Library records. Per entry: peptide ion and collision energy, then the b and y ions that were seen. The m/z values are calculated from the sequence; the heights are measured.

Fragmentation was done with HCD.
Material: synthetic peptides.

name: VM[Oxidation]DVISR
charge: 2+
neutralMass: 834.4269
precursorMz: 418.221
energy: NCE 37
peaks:
175.119(58.0) "y1"
247.111(10.0) "b2"
262.151(28.0) "y2"
362.138(16.0) "b3"
375.235(50.0) "y3"
474.303(82.0) "y4"
589.330(100.0) "y5"
736.366(13.0) "y6"

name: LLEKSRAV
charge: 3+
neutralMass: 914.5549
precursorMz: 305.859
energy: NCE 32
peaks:
118.086(5.0) "y1"
189.123(4.0) "y2"
280.679(5.0) "y5^2+"
345.224(9.0) "y3"
401.743(3.0) "y7^2+"
432.257(92.0) "y4"
560.352(100.0) "y5"
689.394(64.0) "y6"

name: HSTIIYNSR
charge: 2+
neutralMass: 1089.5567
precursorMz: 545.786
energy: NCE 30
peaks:
175.119(8.0) "y1"
225.098(88.0) "b2"
262.151(5.0) "y2"
326.146(7.0) "b3"
376.194(5.0) "y3"
439.230(9.0) "b4"
539.257(26.0) "y4"
552.314(8.0) "b5"
652.341(34.0) "y5"
715.377(2.0) "b6"
765.425(28.0) "y6"
866.473(90.0) "y7"
953.505(100.0) "y8"

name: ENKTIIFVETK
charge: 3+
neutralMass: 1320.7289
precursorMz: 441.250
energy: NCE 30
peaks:
147.113(21.0) "y1"
238.639(2.0) "y4^2+"
248.160(48.0) "y2"
312.174(9.0) "y5^2+"
368.716(2.0) "y6^2+"
372.188(19.0) "b3"
377.203(30.0) "y3"
473.235(13.0) "b4"
476.271(50.0) "y4"
586.320(27.0) "b5"
588.319(2.0) "b10^2+"
623.340(100.0) "y5"
699.404(10.0) "b6"
736.424(21.0) "y6"
846.472(4.0) "b7"

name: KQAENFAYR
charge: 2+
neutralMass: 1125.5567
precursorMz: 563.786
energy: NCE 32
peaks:
175.119(43.0) "y1"
257.161(8.0) "b2"
328.198(2.0) "b3"
338.182(26.0) "y2"
409.219(43.0) "y3"
556.288(100.0) "y4"
571.283(8.0) "b5"
718.352(6.0) "b6"
789.389(5.0) "b7"
952.452(3.0) "b8"

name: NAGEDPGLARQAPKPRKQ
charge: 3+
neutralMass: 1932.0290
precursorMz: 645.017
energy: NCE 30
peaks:
147.076(3.0) "y1"
186.087(27.0) "b2"
243.109(4.0) "b3"
372.151(5.0) "b4"
377.240(2.0) "y6^2+"
487.178(8.0) "b5"
528.325(3.0) "y4"
590.357(2.0) "y10^2+"
675.410(3.0) "y12^2+"
723.936(100.0) "y13^2+"
753.473(5.0) "y6"
781.450(18.0) "y14^2+"
845.971(9.0) "y15^2+"
874.482(66.0) "y16^2+"
910.000(6.0) "y17^2+"

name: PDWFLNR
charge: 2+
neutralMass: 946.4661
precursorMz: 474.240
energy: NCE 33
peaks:
175.119(20.0) "y1"
213.087(47.0) "b2"
289.162(11.0) "y2"
368.200(3.0) "y5^2+"
399.166(10.0) "b3"
402.246(28.0) "y3"
546.235(3.0) "b4"
549.314(58.0) "y4"
735.394(100.0) "y5"
850.421(97.0) "y6"

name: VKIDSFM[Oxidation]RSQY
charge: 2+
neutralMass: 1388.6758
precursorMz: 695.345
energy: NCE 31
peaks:
182.081(5.1) "y1"
228.171(100.0) "b2"
310.140(4.0) "y2"
341.255(46.5) "b3"
397.172(1.0) "y3"
456.282(18.2) "b4"
497.263(2.0) "b8^2+"
540.779(3.0) "b9^2+"
543.314(4.0) "b5"
553.273(13.1) "y4"
604.808(20.2) "b10^2+"
645.811(66.7) "y10^2+"
690.382(2.0) "b6"
700.308(11.1) "y5"
847.377(12.1) "y6"
934.409(47.5) "y7"
993.519(1.0) "b8"
1049.436(75.8) "y8"
1162.520(88.9) "y9"
1208.609(1.0) "b10"
1290.615(1.0) "y10"

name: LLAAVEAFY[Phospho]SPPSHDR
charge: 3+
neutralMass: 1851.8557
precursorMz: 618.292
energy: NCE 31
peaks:
175.119(12.0) "y1"
227.175(65.0) "b2"
290.146(7.0) "y2"
298.213(30.0) "b3"
306.148(3.0) "y5^2+"
354.675(18.0) "y6^2+"
369.250(9.0) "b4"
398.191(3.0) "y7^2+"
427.205(8.0) "y3"
468.318(3.0) "b5"
514.237(8.0) "y4"
519.706(9.0) "y8^2+"
593.240(35.0) "y9^2+"
611.290(33.0) "y5"
628.758(43.0) "y10^2+"
668.398(1.0) "b7"
693.280(22.0) "y11^2+"
708.342(100.0) "y6"
742.814(19.0) "y12^2+"
778.332(15.0) "y13^2+"
795.374(61.0) "y7"
813.851(23.0) "y14^2+"
870.393(4.0) "y15^2+"
1038.404(46.0) "y8"
1185.472(33.0) "y9"
1256.510(25.0) "y10"
1385.552(7.0) "y11"

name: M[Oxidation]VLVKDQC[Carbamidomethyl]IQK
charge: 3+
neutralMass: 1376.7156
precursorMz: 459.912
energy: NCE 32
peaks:
138.089(6.0) "y2^2+"
147.113(49.0) "y1"
247.111(26.0) "b2"
275.171(23.0) "y2"
360.195(14.0) "b3"
388.255(14.0) "y3"
460.237(100.0) "y7^2+"
509.771(56.0) "y8^2+"
548.286(29.0) "y4"
566.313(38.0) "y9^2+"
615.847(10.0) "y10^2+"
676.345(29.0) "y5"
791.372(76.0) "y6"
830.444(3.0) "b7"
919.467(54.0) "y7"
1018.535(9.0) "y8"

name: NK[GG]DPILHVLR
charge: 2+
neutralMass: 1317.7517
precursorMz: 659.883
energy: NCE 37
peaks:
175.119(8.0) "y1"
288.203(5.0) "y2"
357.188(12.0) "b2"
387.271(8.0) "y3"
424.279(8.0) "y7^2+"
472.215(11.0) "b3"
524.330(17.0) "y4"
602.862(2.0) "y9^2+"
637.414(17.0) "y5"
750.498(4.0) "y6"
847.551(100.0) "y7"
962.578(28.0) "y8"

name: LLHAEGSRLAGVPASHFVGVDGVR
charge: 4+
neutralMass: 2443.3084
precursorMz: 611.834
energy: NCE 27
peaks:
175.119(9.8) "y1"
227.175(17.1) "b2"
331.209(31.7) "y3"
364.234(48.8) "b3"
424.735(4.9) "y8^2+"
432.738(2.4) "b8^2+"
435.271(9.8) "b4"
446.236(7.3) "y4"
493.264(19.5) "y9^2+"
524.799(4.9) "b10^2+"
527.623(7.3) "y16^3+"
532.958(48.8) "b16^3+"
536.780(7.3) "y10^2+"
545.304(9.8) "y5"
553.309(4.9) "b11^2+"
564.314(4.9) "b5"
581.981(56.1) "b17^3+"
602.326(92.7) "y6"
602.844(24.4) "b12^2+"
615.004(26.8) "b18^3+"
620.825(24.4) "y12^2+"
621.336(14.6) "b6"
627.674(12.2) "y19^3+"
634.011(9.8) "b19^3+"
670.689(26.8) "y20^3+"
686.888(7.3) "b14^2+"
694.368(87.8) "y21^3+"
698.870(4.9) "y14^2+"
701.394(87.8) "y7"
705.376(9.8) "b21^3+"
730.404(24.4) "b15^2+"
734.389(7.3) "y15^2+"
740.054(100.0) "y22^3+"
790.931(2.4) "y16^2+"
798.934(7.3) "b16^2+"
848.462(51.2) "y8"
1204.680(7.3) "b12"

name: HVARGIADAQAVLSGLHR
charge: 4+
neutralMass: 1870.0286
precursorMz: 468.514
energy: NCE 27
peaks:
175.119(4.0) "y1"
237.135(3.0) "b2"
241.645(2.0) "y4^2+"
285.161(8.0) "y5^2+"
312.178(3.0) "y2"
340.518(5.0) "b10^3+"
341.703(8.0) "y6^2+"
364.197(4.0) "b11^3+"
391.238(1.0) "y7^2+"
397.219(2.0) "b12^3+"
410.725(6.0) "b8^2+"
425.262(3.0) "y3"
446.243(11.0) "b9^2+"
482.283(17.0) "y4"
510.273(65.0) "b10^2+"
545.791(100.0) "b11^2+"
569.315(54.0) "y5"
595.325(19.0) "b12^2+"
651.867(2.0) "b13^2+"
682.399(41.0) "y6"
781.468(4.0) "y7"
820.442(1.0) "b8"
852.505(2.0) "y8"
891.480(3.0) "b9"
1090.575(2.0) "b11"